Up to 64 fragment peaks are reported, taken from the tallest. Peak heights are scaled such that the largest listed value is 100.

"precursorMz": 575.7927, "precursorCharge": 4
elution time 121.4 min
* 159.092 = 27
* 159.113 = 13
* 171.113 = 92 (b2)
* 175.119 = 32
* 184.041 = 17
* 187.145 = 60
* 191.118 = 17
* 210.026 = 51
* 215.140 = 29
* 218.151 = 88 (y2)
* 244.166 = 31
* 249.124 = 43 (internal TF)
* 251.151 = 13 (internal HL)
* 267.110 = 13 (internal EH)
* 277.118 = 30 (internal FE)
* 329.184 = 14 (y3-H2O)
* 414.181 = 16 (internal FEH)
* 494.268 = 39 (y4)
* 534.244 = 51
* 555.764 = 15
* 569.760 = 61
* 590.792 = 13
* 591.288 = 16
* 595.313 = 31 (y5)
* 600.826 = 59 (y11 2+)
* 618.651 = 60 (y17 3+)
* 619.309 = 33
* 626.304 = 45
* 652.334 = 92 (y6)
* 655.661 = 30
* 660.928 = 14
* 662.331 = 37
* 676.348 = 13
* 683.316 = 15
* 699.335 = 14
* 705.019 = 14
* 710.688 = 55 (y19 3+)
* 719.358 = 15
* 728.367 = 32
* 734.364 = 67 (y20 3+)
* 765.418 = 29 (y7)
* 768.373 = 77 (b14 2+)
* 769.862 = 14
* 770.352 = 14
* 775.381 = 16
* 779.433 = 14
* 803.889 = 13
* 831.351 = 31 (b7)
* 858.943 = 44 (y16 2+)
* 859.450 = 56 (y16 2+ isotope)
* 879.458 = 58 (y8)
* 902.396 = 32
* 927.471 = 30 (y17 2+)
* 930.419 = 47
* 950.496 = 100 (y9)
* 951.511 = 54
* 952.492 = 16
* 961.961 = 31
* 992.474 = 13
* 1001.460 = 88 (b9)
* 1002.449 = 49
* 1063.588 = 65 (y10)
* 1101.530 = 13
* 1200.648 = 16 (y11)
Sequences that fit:
1. VAFEHC(+57.02)SGIVHLANLGTFEAK: 0.99
Mods: carbamidomethylation on C6; Elemental formula: C103H158N28O30S; Theoretical neutral mass: 2299.1419 Da; Share of listed intensity explained: 56%; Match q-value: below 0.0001; Measured neutral mass: 2299.142 Da; Order not shown by the fragments: F3-E4, C6-S7, G8-I9, F18-E19, A20-K21

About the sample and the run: Peptides were produced with trypsin as the protease. Measurements were performed with Q Exactive as the instrument.